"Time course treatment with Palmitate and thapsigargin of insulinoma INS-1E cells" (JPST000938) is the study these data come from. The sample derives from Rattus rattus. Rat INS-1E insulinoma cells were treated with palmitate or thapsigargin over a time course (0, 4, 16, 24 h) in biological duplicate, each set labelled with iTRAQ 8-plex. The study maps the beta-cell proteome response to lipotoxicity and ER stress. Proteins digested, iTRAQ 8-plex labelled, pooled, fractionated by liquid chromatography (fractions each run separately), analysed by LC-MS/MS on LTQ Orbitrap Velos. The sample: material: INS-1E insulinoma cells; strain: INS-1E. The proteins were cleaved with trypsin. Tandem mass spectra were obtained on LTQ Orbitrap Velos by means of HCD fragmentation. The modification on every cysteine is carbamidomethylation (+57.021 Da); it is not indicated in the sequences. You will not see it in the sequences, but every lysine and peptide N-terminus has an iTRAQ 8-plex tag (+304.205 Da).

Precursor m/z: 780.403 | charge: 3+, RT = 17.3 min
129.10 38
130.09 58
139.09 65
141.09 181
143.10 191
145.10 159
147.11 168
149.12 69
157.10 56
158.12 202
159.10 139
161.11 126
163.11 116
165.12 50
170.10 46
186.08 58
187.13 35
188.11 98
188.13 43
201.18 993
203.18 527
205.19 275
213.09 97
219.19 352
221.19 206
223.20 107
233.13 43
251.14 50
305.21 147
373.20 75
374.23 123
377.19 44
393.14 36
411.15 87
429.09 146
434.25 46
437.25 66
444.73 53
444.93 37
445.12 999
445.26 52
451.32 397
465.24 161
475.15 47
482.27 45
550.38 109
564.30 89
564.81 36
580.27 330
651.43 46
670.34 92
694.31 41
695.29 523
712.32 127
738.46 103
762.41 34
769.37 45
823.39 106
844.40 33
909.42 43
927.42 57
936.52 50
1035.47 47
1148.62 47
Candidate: CDDKPDM[+15.9949]DSTVK, 99%
Bonds covered: 9 of 11 | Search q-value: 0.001 | Measured neutral mass: 2338.187 Da | Residues whose order the peaks leave open: P5-D6, M7-D8
Fragment annotation: 305.21 = intact tag, 437.25 = a1+, 451.32 = y1+, 465.24 = b1+, 475.15 = internal PDM[+15.9949]D, 550.38 = y2+, 564.30 = b4++, 564.81 = b4++ isotope, 580.27 = b2+, 651.43 = y3+, 670.34 = b6++, 695.29 = b3+, 738.46 = y4+, 936.52 = y6-CH4SO+, 1148.62 = y8-CH4SO+